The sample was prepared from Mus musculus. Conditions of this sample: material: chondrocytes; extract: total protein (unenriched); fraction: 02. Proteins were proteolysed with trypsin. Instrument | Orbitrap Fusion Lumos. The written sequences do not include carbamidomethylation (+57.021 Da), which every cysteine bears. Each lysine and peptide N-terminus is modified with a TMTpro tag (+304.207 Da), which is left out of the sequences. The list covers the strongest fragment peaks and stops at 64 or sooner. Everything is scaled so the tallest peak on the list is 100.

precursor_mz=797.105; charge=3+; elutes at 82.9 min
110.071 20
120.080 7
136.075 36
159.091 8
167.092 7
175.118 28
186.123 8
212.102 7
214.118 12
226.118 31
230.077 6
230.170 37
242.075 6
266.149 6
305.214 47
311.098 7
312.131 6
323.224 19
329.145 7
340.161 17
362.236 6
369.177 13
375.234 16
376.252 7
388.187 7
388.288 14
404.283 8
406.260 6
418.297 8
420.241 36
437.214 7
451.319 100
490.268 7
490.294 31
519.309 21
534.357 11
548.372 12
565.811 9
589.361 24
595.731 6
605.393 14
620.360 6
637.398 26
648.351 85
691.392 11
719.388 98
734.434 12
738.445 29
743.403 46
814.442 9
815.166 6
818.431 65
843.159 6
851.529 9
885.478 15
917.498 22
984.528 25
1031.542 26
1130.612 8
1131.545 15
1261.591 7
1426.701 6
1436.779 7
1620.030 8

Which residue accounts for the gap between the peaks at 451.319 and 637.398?
Observed 186.079, residue mass 186.079, matched to tryptophan (W).

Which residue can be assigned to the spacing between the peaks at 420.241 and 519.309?
The gap amounts to 99.068; the matching residue is valine (V) at residue mass 99.068.

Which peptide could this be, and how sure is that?
DVEAPPAPQNSQLTWK [0.99]

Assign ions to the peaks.
y1	451.32
b4	719.39
b3	648.35
tag ion	305.21
b1	420.24
y5^2+	490.29
y3	738.45
y2	637.40
b7	984.53
b2	519.31
PQN internal	340.16
a4	691.39
y4	851.53
imm W	159.09
APP internal	266.15
a3	620.36
Looks chimeric with: GQVGGDVNVEMDAAPGVDLSR, charge 3, m/z 797.40; its peaks: y1 175.12, y3 375.23, b3 589.36, y7 743.40, y8 814.44, b6 818.43, y9 885.48, b7 917.50, b8 1031.54, b9 1130.61, y11 1131.55